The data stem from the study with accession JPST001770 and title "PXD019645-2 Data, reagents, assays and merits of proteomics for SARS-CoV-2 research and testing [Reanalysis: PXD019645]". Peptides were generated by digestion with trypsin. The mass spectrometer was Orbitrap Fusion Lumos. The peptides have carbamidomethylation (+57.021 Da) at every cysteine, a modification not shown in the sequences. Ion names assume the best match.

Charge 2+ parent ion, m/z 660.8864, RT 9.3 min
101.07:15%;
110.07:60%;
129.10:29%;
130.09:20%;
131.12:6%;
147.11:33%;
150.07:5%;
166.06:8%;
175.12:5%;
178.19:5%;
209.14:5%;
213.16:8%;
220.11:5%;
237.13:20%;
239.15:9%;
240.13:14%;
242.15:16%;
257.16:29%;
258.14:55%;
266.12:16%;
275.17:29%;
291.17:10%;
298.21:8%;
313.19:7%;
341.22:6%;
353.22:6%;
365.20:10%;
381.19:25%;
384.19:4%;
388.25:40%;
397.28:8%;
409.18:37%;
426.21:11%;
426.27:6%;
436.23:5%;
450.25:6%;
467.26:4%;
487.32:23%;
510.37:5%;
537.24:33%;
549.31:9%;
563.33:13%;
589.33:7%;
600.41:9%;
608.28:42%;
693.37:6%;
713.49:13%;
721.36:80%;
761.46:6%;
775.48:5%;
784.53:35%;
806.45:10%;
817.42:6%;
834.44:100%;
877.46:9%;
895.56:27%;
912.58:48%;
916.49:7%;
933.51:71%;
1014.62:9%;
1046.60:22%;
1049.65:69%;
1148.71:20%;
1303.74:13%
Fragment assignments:
* 101.07 = imm Q
* 110.07 = imm H
* 129.10 = y1-H2O
* 130.09 = y1-NH3
* 147.11 = y1
* 209.14 = VH-CO internal
* 213.16 = IV internal
* 237.13 = VH internal
* 242.15 = LQ internal
* 257.16 = y2-H2O
* 258.14 = y2-NH3
* 266.12 = HQ internal
* 275.17 = y2
* 298.21 = ALI internal
* 313.19 = QAL internal
* 341.22 = VLQ internal
* 381.19 = a4
* 388.25 = y3
* 397.28 = ALIV internal
* 409.18 = b4
* 426.27 = QALI internal
* 436.23 = VHQA internal
* 450.25 = HQAL internal
* 467.26 = b9^2+
* 487.32 = y4
* 537.24 = b5
* 600.41 = y5
* 608.28 = b6
* 693.37 = a7
* 713.49 = y6
* 721.36 = b7
* 784.53 = y7
* 806.45 = a8
* 817.42 = b8-NH3
* 834.44 = b8
* 895.56 = y8-NH3
* 912.58 = y8
* 916.49 = b9-NH3
* 933.51 = b9
* 1046.60 = b10
* 1049.65 = y9
* 1148.71 = y10
Match: GDVHQALIVLQK
Estimated confidence: 0.99
Modifications: none
Formula: C59H101N17O17
Theoretical neutral mass: 1319.7561 Da
Matched intensity: 86%
Bond coverage: 10 of 11
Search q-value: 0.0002
Precursor neutral mass: 1319.758 Da
Residues whose order the peaks leave open: G1-D2